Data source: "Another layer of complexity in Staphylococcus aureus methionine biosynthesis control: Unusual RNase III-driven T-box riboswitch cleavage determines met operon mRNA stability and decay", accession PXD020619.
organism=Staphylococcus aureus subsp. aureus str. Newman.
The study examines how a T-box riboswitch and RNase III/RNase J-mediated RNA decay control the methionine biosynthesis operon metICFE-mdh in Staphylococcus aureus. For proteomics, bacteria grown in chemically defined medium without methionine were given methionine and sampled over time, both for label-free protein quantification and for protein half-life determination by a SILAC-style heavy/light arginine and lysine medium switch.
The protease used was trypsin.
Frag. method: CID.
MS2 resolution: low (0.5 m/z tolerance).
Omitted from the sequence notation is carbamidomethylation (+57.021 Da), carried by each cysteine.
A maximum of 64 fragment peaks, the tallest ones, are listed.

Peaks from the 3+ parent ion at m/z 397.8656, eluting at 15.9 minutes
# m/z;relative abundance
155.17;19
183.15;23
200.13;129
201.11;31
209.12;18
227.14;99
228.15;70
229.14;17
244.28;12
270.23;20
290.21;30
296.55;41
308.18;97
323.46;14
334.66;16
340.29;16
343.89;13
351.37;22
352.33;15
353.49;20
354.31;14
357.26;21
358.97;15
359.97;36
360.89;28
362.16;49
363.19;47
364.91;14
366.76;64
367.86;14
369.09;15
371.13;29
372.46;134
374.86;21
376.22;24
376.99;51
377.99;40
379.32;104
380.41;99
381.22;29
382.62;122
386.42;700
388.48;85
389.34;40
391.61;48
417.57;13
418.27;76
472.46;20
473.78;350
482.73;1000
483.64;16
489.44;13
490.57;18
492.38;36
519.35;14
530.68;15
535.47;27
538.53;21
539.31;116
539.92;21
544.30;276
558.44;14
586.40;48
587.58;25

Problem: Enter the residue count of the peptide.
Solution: 10 residues.

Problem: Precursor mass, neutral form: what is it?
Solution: 1190.575 Da, calculated as (m/z − 1.00728) × 3.

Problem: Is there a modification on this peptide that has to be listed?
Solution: Yes, it carries a heavy SILAC label on K7 and a heavy SILAC label on K10.

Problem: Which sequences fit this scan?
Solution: NLENEGK[Label:13C(6)15N(2)]EDK[Label:13C(6)15N(2)]
Confidence in the match: 99%
Competing matches: none found

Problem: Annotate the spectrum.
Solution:
200.13  a2 or y3++
270.23  y2
357.26  b3
388.48  b7-H2O++
418.27  y7++
473.78  y8-H2O++
482.73  y8++
539.31  y9++

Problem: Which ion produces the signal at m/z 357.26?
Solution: m/z: 357.26 | Ion: b3 | Description: the first 3 residues (NLE), charge 1+